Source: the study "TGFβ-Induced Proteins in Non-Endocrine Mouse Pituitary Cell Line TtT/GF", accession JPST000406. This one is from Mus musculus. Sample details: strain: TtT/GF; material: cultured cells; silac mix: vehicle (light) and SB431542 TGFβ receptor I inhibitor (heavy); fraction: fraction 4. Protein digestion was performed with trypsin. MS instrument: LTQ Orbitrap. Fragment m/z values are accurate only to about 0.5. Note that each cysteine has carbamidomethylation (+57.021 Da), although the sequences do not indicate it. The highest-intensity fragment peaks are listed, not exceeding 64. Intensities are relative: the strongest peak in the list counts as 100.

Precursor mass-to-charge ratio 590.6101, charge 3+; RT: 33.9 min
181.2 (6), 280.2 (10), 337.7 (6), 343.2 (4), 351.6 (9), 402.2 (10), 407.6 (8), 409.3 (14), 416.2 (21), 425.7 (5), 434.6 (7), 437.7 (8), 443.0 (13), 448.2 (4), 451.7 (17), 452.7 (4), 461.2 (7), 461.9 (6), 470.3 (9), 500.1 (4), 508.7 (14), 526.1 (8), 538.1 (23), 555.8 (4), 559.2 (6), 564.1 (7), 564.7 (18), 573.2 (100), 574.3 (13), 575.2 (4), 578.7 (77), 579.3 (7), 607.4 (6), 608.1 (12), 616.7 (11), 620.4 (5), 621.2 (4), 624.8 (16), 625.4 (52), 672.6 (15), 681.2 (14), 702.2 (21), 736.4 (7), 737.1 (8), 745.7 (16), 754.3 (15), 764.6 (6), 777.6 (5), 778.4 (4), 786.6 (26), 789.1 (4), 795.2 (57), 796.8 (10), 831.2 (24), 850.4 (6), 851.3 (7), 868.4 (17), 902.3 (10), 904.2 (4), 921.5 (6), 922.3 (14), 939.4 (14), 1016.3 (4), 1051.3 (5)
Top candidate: SHYSNIEANESEEVR[Label:13C(6)]
Posterior probability: 99%
Modified residues: a heavy SILAC label on R15
Molecular formula: C66[13C]6H110N22O30
Theoretical neutral mass: 1768.7959 Da
Mass error: +7.1 ppm
Backbone bonds with an ion: 9 of 14
Order taken from the database: S1-I6
Labelled peaks: 181.2 is y1, 280.2 is y2, 351.6 is b6²⁺, 409.3 is y3, 416.2 is b7²⁺, 434.6 is y7²⁺, 451.7 is b8²⁺, 470.3 is y8²⁺, 508.7 is b9²⁺, 538.1 is y4, 573.2 is b10²⁺, 616.7 is b11²⁺, 625.4 is y5, 681.2 is b12²⁺, 702.2 is b6, 745.7 is b13²⁺, 754.3 is y6, 795.2 is b14²⁺, 831.2 is b7, 851.3 is y7-NH3, 868.4 is y7, 902.3 is b8, 922.3 is y8-NH3, 939.4 is y8, 1016.3 is b9